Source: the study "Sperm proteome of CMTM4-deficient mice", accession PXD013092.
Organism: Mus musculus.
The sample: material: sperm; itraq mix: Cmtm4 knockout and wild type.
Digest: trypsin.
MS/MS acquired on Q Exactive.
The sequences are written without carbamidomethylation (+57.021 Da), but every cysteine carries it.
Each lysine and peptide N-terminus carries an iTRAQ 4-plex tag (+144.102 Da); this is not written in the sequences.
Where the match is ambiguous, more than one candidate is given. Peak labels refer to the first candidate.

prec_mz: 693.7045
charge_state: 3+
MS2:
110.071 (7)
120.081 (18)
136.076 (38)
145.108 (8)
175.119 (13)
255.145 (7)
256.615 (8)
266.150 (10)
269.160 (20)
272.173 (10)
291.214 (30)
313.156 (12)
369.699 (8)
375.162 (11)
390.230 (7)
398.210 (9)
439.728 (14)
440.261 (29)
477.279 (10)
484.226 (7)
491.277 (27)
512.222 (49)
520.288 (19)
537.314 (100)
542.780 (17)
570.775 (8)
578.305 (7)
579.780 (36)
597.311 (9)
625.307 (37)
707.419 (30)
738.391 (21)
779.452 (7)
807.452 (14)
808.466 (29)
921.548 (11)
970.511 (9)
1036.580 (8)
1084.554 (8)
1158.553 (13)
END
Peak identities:
537.314	y(5)
512.222	b(3)
625.307	b(4)
579.780	b(9)^2
707.419	y(7)
808.466	y(8)
440.261	y(4)
738.391	b(5)
269.160	y(5)^2
520.288	y(5)-17
120.081	imm(F)
439.728	b(7)-18^2
1158.553	b(9)
175.119	y(1)
313.156	b(4)^2
921.548	y(9)
375.162	b(2)
266.150	internal PPA
272.173	y(2)
398.210	b(6)^2
597.311	a(4)
145.108	whole tag
256.615	b(3)^2
369.699	b(5)^2
1036.580	y(10)
570.775	b(9)-18^2
110.071	imm(H)
484.226	a(3)
255.145	y(2)-17
Match: DN[Deamidated]HLLGTFDLTGIPPAPR (high)
PTMs: deamidation on N2
Calculated mass: 2078.0918 Da
Error: -0.1 ppm
Matched intensity: 76%
Bonds covered: 13 of 17
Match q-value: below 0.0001
Protein match: Endoplasmic reticulum chaperone BiP (Hspa5, P20029)
Measured neutral mass: 2078.092 Da